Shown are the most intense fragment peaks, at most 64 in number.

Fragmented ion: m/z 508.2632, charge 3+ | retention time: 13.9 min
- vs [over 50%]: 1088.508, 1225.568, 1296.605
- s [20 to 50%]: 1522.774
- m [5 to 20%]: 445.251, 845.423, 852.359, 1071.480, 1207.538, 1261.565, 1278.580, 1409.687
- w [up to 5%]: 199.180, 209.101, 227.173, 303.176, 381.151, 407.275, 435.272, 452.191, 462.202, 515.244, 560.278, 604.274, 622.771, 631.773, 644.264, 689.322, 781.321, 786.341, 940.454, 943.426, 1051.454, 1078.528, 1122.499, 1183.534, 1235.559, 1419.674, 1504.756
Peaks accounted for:
m/z 199.180: a2
m/z 209.101: AH internal
m/z 227.173: b2
m/z 303.176: y2
m/z 381.151: HGAD internal
m/z 407.275: a4
m/z 435.272: b4
m/z 445.251: y4
m/z 560.278: y5
m/z 689.322: y6
m/z 845.423: y7
m/z 943.426: y8-NH3
m/z 1071.480: y10-NH3
m/z 1078.528: b10
m/z 1088.508: y10
m/z 1225.568: y11
m/z 1296.605: y12
m/z 1409.687: y13
m/z 1522.774: prec
Best hit: LIAHGADREDAAQR - 0.99
Molecular formula: C62H103N23O22; Theoretical neutral mass: 1521.7648 Da; Precursor mass error: +1.9 ppm; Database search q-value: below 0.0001; Source protein: Methylcrotonyl-CoA carboxylase biotin-containing subunit (CCNA_02250, A0A0H3C9X8); Protein positions: 393-406

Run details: This one is from Caulobacter vibrioides NA1000. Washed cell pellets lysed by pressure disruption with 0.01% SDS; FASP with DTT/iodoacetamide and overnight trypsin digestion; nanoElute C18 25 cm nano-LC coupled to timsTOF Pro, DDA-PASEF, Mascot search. Conditions of this sample: strain: NA1000; material: whole cells. The proteins underwent trypsin digestion. For these measurements the instrument was timsTOF Pro.